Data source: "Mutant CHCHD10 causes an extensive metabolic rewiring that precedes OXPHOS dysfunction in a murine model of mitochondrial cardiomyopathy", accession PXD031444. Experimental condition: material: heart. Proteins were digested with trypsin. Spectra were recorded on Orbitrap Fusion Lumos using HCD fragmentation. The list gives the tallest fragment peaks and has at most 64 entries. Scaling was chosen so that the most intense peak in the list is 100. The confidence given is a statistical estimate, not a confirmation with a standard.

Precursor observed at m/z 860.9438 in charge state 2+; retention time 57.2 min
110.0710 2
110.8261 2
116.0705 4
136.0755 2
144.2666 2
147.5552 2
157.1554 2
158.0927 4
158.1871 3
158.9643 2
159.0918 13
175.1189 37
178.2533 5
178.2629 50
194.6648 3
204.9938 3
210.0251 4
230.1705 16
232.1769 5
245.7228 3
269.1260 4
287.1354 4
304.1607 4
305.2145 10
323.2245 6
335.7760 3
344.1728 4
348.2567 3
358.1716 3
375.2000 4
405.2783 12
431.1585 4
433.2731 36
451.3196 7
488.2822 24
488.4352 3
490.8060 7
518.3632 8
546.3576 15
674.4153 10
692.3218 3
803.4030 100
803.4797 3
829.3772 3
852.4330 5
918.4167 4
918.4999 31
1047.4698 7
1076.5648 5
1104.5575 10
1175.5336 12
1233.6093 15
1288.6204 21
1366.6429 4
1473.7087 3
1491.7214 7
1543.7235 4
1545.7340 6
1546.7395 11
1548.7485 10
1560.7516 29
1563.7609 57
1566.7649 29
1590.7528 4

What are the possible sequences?
[+304.2071]-QIQEDWELAER - firm

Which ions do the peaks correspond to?
- y6, 803.4030
- y1, 175.1189
- b1, 433.2731
- y4, 488.2822
- y10, 1288.6204
- b7, 1233.6093
- b2, 546.3576
- immonium W, 159.0918
- a1, 405.2783
- y9, 1175.5336
- b3, 674.4153
- b6, 1104.5575
- cleaved tag, 305.2145
- a2, 518.3632
- y8, 1047.4698
- a6, 1076.5648
- precursor-NH3²⁺, 852.4330
- int(EDW), 431.1585
- y2, 304.1607
- y3, 375.2000
- y2-NH3, 287.1354
- y1-NH3, 158.0927
- y3-NH3, 358.1716

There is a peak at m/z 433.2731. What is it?
Assignment for m/z 433.2731: b1, i.e. the first residue (Q), charge 1+.

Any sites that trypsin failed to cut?
There are none.

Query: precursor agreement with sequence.
Calculated m/z 860.9449 implies an error of -1.3 ppm.